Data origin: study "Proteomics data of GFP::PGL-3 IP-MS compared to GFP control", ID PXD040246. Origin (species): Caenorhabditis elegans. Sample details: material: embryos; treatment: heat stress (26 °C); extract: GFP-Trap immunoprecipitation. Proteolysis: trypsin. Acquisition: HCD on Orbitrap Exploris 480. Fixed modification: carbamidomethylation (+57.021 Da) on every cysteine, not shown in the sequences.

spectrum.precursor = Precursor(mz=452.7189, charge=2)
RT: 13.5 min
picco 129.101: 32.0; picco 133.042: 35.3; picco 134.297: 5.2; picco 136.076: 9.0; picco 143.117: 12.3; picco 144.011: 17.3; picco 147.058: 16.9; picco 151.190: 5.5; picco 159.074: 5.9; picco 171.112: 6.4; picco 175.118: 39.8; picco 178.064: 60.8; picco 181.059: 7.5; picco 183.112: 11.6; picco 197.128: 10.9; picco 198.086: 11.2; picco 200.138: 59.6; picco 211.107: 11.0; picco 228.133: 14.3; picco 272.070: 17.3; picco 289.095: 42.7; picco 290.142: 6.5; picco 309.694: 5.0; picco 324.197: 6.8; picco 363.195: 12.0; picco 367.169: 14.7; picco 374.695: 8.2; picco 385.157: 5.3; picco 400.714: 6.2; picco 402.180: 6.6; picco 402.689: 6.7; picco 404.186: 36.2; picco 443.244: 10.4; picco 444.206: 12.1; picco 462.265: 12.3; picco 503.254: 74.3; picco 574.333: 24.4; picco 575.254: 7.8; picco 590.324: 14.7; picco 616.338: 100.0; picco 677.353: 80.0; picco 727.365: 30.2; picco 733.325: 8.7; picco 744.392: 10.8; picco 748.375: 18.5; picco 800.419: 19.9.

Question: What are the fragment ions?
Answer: 175.118 is y1, 290.142 is y2, 404.186 is y3, 503.254 is y4, 616.338 is y5, 744.392 is y6, 289.095 is b2, 402.180 is b3, 727.365 is y6-NH3, 272.070 is b2-NH3, 133.042 is a1, 444.206 is parent-NH3++

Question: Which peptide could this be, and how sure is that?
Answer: CQLVNDR (0.99)

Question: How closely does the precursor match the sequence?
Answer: The error is 0.0 ppm relative to the theoretical m/z of 452.7189.

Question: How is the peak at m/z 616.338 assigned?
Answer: m/z 616.338, ion y5, the last 5 residues (LVNDR), charge 1+.